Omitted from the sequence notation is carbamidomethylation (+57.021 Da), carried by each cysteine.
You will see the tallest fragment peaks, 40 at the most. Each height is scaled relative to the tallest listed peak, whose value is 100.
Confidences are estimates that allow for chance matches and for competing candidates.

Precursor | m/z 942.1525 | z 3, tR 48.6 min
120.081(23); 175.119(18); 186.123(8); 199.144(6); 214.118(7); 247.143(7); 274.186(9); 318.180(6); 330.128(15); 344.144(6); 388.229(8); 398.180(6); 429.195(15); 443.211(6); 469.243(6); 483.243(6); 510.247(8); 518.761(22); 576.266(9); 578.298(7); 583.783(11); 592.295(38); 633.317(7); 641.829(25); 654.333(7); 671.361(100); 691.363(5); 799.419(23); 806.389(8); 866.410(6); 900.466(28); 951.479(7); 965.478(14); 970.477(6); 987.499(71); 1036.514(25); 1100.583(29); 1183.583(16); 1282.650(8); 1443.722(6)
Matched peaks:
y5: 671.36
y8: 987.50
b10^2: 592.30
y9: 1100.58
y7: 900.47
b11^2: 641.83
b9: 1036.51
imm(F): 120.08
y6: 799.42
b9^2: 518.76
y1: 175.12
b10: 1183.58
int VDD: 330.13
int VVDD: 429.20
b8: 965.48
b10-17^2: 583.78
y2: 274.19
b9-17^2: 510.25
y3: 388.23
b11: 1282.65
b14^2: 806.39
a2: 186.12
y5-17: 654.33
int FV: 247.14
b11-17^2: 633.32
b2: 214.12
y12: 1443.72
y8-17: 970.48
b8^2: 483.24
int DDL: 344.14
b7: 866.41
int VV: 199.14
b4-17: 469.24
int VAF: 318.18
int VDDL: 443.21
int PWN: 398.18
b12^2: 691.36
Best match: NVTK(+43.01)HDQVAFVVDDLISTQPWNVR
Confidence in the match: probable, 85%
Close rivals: -
Elemental formula: C125H194N36O39
Precursor mass error: +1.9 ppm
Intensity explained: 96%
Bond coverage: 16 of 23
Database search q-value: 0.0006
Source protein: Pyridoxamine 5'-phosphate oxidase N-terminal domain-containing protein (actVA2, Q93IZ3)
Taxon: Streptomyces coelicolor
Measured neutral mass: 2823.436 Da

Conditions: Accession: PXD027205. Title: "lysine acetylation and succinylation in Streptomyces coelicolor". Sample origin: Streptomyces coelicolor. Peptides were produced with trypsin as the protease. Mass spectrometer: Q Exactive HF-X. Fragmentation method: HCD.